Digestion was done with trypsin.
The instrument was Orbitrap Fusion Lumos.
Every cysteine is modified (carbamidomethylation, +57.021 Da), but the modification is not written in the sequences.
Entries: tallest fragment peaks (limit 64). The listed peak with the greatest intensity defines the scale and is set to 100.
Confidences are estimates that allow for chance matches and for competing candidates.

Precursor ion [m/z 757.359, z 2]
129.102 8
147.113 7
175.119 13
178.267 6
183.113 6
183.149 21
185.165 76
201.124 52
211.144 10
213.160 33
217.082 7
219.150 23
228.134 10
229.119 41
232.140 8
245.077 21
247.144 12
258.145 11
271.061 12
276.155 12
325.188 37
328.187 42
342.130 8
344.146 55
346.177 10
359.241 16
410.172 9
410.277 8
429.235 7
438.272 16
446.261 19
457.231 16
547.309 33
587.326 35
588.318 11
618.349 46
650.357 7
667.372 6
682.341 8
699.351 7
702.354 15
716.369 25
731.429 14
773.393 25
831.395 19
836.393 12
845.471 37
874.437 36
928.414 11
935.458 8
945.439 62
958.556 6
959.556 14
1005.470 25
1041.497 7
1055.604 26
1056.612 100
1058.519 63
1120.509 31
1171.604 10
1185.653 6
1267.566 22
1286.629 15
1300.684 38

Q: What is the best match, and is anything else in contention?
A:
1) VFFDMTADGQAVGR: secure, 99%

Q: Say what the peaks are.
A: y9 874.437; y6 587.326; y11 1120.509; y10 1005.470; y8 773.393; a2 219.150; y12 1267.566; y7 702.354; y1 175.119; b2 247.144; y2 232.140
Another precursor seems to contribute: VLDEPINIATGIEK/2 at m/z 756.42, with y1 147.113; b2 213.160; y2 276.155; b3 328.187; y4 446.261; b4 457.231; y5 547.309; y6 618.349; y7 731.429; y8 845.471; y9 958.556; y10 1055.604